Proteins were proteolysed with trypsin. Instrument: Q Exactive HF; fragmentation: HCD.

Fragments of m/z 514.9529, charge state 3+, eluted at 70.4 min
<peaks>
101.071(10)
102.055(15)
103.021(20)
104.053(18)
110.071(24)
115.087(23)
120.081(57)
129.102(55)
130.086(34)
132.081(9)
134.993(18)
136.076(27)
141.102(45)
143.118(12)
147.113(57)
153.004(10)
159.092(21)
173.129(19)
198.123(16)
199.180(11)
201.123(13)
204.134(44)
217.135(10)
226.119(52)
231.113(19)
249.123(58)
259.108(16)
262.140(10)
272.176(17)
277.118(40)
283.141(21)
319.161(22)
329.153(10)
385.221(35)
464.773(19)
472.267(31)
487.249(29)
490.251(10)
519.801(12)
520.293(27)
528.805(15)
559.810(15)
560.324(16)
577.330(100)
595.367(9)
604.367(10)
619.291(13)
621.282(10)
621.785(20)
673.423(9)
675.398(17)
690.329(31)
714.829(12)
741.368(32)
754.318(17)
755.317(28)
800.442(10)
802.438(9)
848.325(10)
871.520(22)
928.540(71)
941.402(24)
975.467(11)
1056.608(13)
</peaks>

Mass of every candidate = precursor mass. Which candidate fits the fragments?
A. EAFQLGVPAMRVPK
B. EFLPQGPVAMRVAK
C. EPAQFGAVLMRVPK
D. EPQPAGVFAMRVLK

Best fit: B
b and y ions with a match: 1 for A, 11 for B, 1 for C and 1 for D.

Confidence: 99%
Peak identities: 577.330 y(11)^2+, 928.540 y(9), 249.123 a(2), 147.113 y(1), 120.081 immonium F, 129.102 y(1)-H2O, 226.119 int(PQ), 277.118 b(2), 385.221 y(11)^3+, 130.086 y(1)-NH3, 487.249 b(4), 520.293 y(10)-NH3^2+, 871.520 y(8), 283.141 int(PQG), 464.773 y(9)^2+, 104.053 immonium M, 675.398 y(6), 198.123 int(PQ-CO), 259.108 b(2)-H2O, 528.805 y(10)^2+, 102.055 a(1), 201.123 y(2)-NH3, 1056.608 y(10), 604.367 y(5), 101.071 immonium Q